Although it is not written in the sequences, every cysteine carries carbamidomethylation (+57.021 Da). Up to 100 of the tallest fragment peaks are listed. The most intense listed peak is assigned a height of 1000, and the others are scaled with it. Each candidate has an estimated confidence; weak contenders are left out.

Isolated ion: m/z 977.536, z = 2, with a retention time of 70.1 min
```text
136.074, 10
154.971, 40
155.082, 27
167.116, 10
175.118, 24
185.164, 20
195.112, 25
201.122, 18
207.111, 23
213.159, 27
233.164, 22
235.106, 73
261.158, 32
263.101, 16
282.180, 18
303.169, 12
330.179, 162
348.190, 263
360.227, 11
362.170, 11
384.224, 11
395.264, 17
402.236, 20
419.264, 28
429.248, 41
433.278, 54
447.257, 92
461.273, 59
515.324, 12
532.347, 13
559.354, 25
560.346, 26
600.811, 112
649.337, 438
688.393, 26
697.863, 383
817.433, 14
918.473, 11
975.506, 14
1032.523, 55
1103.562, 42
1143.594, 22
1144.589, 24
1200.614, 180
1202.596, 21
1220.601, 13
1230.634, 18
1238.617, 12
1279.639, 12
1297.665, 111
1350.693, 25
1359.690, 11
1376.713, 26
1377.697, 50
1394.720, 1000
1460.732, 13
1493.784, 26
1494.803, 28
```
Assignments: 1394.72 = y14, 649.34 = y13^2, 697.86 = y14^2, 348.19 = b3, 1200.61 = y12, 330.18 = b3-H2O, 600.81 = y12^2, 1297.67 = y13, 447.26 = internal SFLV, 235.11 = internal SF, 461.27 = b4, 1032.52 = y10, 433.28 = a4, 1377.70 = b14-H2O, 1103.56 = y11, 261.16 = internal FL, 213.16 = internal LV, 560.35 = b5, 1376.71 = y14-H2O, 688.39 = y6, 1493.78 = y15, 195.11 = internal PP, 559.35 = y5, 175.12 = y1, 207.11 = internal SF-CO, 233.16 = internal FL-CO, 185.16 = internal LV-CO, 201.12 = b2, 817.43 = y7, 975.51 = y9, 532.35 = a5, 360.23 = internal FLV, 167.12 = internal PP-CO
Candidate: ISFLVPPPAGGTEEVATIR
Confidence in the match: firm
Elemental formula: C89H144N22O27 | Theoretical neutral mass: 1953.0571 Da | Share of listed intensity explained: 88% | Backbone bonds with an ion: 13 of 18 | Cleavage: one end was not made by the enzyme

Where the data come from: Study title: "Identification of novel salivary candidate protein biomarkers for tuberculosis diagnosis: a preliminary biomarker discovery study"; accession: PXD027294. The sample comes from Homo sapiens. The sample: material: saliva. The proteins were cleaved with trypsin. Acquisition details: instrument Q Exactive, fragmentation HCD.